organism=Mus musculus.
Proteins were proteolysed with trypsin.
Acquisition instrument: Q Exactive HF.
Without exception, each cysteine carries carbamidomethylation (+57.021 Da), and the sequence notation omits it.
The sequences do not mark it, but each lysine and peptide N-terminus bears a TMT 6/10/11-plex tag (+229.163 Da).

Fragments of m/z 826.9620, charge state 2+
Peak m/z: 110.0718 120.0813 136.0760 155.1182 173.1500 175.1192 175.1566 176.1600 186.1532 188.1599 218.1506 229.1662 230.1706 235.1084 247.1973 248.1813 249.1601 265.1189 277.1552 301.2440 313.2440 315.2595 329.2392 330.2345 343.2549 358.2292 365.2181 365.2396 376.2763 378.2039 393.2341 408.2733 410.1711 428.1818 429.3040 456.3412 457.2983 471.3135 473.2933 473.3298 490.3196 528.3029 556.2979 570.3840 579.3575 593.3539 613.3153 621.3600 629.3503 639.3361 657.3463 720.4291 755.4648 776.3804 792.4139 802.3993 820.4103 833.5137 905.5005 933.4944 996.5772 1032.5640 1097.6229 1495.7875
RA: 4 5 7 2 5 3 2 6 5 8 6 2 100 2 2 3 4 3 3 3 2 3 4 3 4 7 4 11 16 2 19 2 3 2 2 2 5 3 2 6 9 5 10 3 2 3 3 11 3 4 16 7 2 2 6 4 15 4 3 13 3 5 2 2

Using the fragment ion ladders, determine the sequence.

Charge 2+ and m/z 826.9620 put the neutral mass of the precursor at 1651.909 Da.

y series (read from the C-terminus; start 19.018, water plus a proton):
y1 376.2763: +357.2585 = K(+229.16)
y2 490.3196: +114.0433 = N
y3 621.3600: +131.0404 = M
y4 720.4291: +99.0691 = V
y5 833.5137: +113.0846 = L/I
y6 996.5772: +163.0635 = Y
y7 1097.6229: +101.0457 = T
Last y -> MH+ (whole peptide): 555.29 = a gap consistent with Y + Y, after taking off the terminal +229.16

Stepping through the b ions from the N-terminus, beginning from a proton (1.007):
b1 393.2341: +392.2268 = Y with the terminal +229.16
b2 556.2979: +163.0638 = Y
b3 657.3463: +101.0484 = T
b4 820.4103: +163.0640 = Y
b5 933.4944: +113.0841 = L/I
b6 1032.5640: +99.0696 = V
Beyond the last b ion, up to the whole peptide (MH+, less water): 602.34 = a gap that this step does not resolve

For the matched peptide, YYTYLVMNK, the calculated mass is 1651.905 Da. The masses do not tell L from I, so that choice is not read from the ladders.

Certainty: 0.99
Fragment annotation: 230.1706 [cleaved tag], 393.2341 [b1], 376.2763 [y1], 657.3463 [b3], 820.4103 [b4], 933.4944 [b5], 621.3600 [y3], 365.2396 [a1], 556.2979 [b2], 490.3196 [y2], 136.0760 [immonium Y], 720.4291 [y4], 792.4139 [a4], 1032.5640 [b6], 528.3029 [a2], 249.1601 [YL-CO internal], 802.3993 [b4-H2O], 833.5137 [y5], 639.3361 [b3-H2O], 277.1552 [YL internal], 265.1189 [YT internal], 905.5005 [a5], 629.3503 [a3], 410.1711 [YTY-H2O internal], 996.5772 [y6], 428.1818 [YTY internal], 378.2039 [TYL internal], 473.2933 [y2-NH3], 1097.6229 [y7]